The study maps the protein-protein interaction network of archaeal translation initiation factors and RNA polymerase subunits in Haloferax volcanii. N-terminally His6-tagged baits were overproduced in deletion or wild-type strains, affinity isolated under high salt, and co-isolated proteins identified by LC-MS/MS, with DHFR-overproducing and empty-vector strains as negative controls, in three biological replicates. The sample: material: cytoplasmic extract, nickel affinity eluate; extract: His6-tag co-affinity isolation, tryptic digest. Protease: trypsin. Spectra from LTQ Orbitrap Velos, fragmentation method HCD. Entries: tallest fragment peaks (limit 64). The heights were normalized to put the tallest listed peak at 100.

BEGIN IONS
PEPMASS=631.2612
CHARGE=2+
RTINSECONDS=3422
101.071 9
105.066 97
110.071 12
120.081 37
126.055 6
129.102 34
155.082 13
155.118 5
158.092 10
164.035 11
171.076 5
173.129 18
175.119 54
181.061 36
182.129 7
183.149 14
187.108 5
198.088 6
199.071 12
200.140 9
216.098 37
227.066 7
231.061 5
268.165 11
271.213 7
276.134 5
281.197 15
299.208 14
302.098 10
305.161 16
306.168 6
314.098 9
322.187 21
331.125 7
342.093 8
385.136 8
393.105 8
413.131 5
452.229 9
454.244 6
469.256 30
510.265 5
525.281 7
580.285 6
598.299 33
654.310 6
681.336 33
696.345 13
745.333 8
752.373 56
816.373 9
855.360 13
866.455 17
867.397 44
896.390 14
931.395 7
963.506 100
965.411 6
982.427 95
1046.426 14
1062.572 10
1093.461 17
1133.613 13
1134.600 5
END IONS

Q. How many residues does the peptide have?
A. Peptide length = 10 residues.

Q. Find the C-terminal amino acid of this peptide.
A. Arginine (R).

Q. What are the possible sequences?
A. SQDDAM(+15.99)EFFR - 99%

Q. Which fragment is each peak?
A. imm. Q 101.071 | imm. F 120.081 | y1-NH3 158.092 | y1 175.119 | b2-H2O 198.088 | b2-NH3 199.071 | b2 216.098 | int. DDA 302.098 | y2-NH3 305.161 | b3-NH3 314.098 | y2 322.187 | b3 331.125 | y3-NH3 452.229 | y3 469.256 | y4-H2O 580.285 | y4 598.299 | y5-CH4SO 681.336 | y5 745.333 | y6-CH4SO 752.373 | y6 816.373 | y7-CH4SO 867.397 | y7 931.395 | y8-CH4SO 982.427 | y8 1046.426

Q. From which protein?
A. Heme-binding protein (FQA18_01475, A0A558GF54), residues 476 to 485 (shared; other genes: 2).

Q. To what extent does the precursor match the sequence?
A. Using the theoretical m/z of 631.2613, one obtains an error of -0.2 ppm.

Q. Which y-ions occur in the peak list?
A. y1, y2, y3, y4, y5, y6, y7 and y8.

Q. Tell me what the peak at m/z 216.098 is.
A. You are looking at b2 at m/z 216.098, which corresponds to the first 2 residues (SQ), charge 1+.